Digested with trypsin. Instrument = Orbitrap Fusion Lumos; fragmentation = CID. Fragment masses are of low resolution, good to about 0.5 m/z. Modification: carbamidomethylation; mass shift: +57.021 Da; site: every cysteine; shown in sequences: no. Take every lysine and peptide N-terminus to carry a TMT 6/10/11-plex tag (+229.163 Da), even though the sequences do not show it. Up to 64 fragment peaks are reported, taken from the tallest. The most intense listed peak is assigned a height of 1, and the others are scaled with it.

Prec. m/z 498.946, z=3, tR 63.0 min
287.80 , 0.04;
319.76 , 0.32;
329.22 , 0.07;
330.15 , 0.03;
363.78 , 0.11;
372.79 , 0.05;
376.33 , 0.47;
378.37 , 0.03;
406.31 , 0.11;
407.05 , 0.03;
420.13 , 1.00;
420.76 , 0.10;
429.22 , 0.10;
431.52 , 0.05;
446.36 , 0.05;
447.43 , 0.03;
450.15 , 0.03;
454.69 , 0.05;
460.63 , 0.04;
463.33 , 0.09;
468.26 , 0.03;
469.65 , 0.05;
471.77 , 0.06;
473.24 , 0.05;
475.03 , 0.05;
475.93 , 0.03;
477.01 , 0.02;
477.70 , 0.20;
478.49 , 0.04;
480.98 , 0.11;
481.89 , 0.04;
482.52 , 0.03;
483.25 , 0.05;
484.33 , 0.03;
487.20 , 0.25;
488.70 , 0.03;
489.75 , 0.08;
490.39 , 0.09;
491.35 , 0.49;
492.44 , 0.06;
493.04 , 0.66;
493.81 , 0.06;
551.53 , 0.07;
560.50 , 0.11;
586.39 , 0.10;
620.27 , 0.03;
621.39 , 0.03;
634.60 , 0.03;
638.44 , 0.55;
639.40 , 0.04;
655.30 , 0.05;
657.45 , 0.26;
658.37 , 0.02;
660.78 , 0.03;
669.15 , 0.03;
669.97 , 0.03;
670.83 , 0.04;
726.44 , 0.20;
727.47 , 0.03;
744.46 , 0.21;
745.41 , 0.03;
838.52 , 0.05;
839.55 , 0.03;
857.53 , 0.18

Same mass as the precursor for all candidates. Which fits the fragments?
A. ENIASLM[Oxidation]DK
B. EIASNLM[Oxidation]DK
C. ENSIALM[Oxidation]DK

Option A: ENIASLM[Oxidation]DK. Count of matched b and y ions: 11 for A, 7 for B and 9 for C.

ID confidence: near certain, 99%
Ions assigned:
y3++ 319.76
b5-H2O++ 363.78
y1 376.33
y5++ 420.13
b6++ 429.22
y2 491.35
y2 isotope 492.44
precursor-H2O+++ 493.04
b8++ 560.50
b3 586.39
y3-NH3 621.39
y3 638.44
b4 657.45
b4 isotope 658.37
b5-H2O 726.44
b5 744.46
b5 isotope 745.41
y5 838.52
b6 857.53